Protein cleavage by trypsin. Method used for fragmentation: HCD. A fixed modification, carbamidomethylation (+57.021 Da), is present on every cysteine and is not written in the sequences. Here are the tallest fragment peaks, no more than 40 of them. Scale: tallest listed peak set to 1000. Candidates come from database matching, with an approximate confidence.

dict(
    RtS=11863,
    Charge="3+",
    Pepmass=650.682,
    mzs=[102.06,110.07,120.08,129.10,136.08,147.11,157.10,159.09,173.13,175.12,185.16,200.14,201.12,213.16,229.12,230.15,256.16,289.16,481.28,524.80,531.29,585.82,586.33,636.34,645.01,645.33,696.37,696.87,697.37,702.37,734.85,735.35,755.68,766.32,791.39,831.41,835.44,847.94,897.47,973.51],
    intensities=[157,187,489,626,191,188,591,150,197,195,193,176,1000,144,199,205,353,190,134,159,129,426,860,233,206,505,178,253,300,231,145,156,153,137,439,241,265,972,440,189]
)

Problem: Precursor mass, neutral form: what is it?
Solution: (m/z − 1.00728) × 3 = 1949.024 Da.

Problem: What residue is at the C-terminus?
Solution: Arginine (R)

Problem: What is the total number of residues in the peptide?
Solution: Length: 16 residues.

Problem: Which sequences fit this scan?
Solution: [+43.0058]-LVLIRHGESAWNLENR 99%

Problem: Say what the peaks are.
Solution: {"y1": 175.12, "y2": 289.16, "y4": 531.29, "y5": 645.33, "y6": 831.41, "y12(2+)": 734.85, "y13(2+)": 791.39, "y14(2+)": 847.94, "y15(2+)": 897.47, "b1": 157.10, "b2": 256.16, "b8(2+)": 481.28, "b9(2+)": 524.80, "a1": 129.10, "precursor-17(3+)": 645.01, "VL-28 internal": 185.16, "VL internal": 213.16, "imm E": 102.06, "imm H": 110.07, "imm W": 159.09, "y12(2+) M+1": 735.35}

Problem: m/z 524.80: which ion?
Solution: You are looking at b9(2+) at m/z 524.80, which corresponds to the first 9 residues (LVLIRHGES), charge 2+.

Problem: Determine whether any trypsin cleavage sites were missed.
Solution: No cut occurred after R5, so the count is 1.